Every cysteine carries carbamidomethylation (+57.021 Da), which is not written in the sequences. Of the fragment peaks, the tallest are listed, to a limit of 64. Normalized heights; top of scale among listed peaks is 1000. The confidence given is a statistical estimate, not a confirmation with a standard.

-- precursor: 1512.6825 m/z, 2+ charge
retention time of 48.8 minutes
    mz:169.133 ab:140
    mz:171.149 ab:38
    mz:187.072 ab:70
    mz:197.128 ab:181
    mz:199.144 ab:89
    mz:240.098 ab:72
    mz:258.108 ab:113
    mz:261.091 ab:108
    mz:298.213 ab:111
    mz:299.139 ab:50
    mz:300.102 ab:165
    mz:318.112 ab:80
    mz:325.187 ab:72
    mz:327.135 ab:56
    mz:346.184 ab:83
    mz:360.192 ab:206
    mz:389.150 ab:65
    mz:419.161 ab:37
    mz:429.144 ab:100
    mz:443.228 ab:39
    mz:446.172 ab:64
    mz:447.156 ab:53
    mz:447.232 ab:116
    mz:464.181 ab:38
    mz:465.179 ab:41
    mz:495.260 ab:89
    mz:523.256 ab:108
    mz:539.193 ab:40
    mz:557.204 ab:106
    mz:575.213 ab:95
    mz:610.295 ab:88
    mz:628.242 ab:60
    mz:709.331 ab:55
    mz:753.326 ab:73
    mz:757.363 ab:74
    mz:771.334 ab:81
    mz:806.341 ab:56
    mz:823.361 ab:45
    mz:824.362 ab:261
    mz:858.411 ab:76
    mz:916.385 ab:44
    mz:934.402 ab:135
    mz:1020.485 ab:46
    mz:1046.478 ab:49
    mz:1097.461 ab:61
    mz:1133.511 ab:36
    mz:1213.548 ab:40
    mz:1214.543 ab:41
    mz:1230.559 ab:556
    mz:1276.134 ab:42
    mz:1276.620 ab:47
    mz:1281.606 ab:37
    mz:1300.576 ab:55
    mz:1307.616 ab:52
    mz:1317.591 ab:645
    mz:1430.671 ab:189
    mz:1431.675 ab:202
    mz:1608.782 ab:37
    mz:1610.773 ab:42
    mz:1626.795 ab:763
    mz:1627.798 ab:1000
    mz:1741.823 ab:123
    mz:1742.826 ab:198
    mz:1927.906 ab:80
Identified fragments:
346.18 y3 +GNR
447.23 y4 +T
610.30 y5 +Y
757.36 y6 +F
858.41 y7 +T
1046.48 y9 +GM
1133.51 y10 +S
1230.56 y11 +P
1317.59 y12 +S
1430.67 y13 +I
1626.80 y15 +PV
1741.82 y16 +D
1927.91 y17 +W
187.07 b2 +EG
318.11 b3 +M
447.16 b4 +E
575.21 b5 +Q
771.33 b7 +PV
934.40 b8 +Y
1097.46 b9 +Y
1608.78 y15-H2O
300.10 b3-H2O
429.14 b4-H2O
557.20 b5-H2O
753.33 b7-H2O
916.39 b8-H2O
419.16 a4
169.13 internal-PV-CO
197.13 internal-PV
240.10 internal-EQ-H2O
258.11 internal-EQ
261.09 internal-ME
299.14 internal-YY-CO
325.19 internal-QPV
327.14 internal-YY
360.19 internal-PVY
389.15 internal-MEQ
446.17 internal-GMEQ
465.18 internal-YWD
523.26 internal-PVYY
628.24 internal-YYWD
709.33 internal-PVYYW
824.36 internal-PVYYWD
1431.68 y13 13C
1627.80 y15 13C
1742.83 y16 13C
What it could be:
1) EGMEQPVYYWDPVISPSGMTFYTGNR | near certain, 99%
Monoisotopic mass: 3023.3470 Da
Precursor mass error: +1.1 ppm
Share of listed intensity explained: 88%
Bond coverage: 19 of 25
Protein: Glucose sorbosone dehydrogenase (Fjoh_3307, A5FEP9)
Position in protein: 315-340
Species: Flavobacterium johnsoniae
Precursor neutral mass: 3023.350 Da
Residues whose order the peaks leave open: E1-G2, P6-V7, P12-V13, G18-M19, G24-R26

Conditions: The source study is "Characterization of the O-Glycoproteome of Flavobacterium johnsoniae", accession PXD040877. Sampled organism(s): Flavobacterium johnsoniae UW101. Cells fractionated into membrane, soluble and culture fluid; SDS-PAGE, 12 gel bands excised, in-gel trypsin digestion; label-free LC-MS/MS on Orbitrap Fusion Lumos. Digestion enzyme: trypsin. Tandem mass spectra were obtained on Orbitrap Fusion Lumos.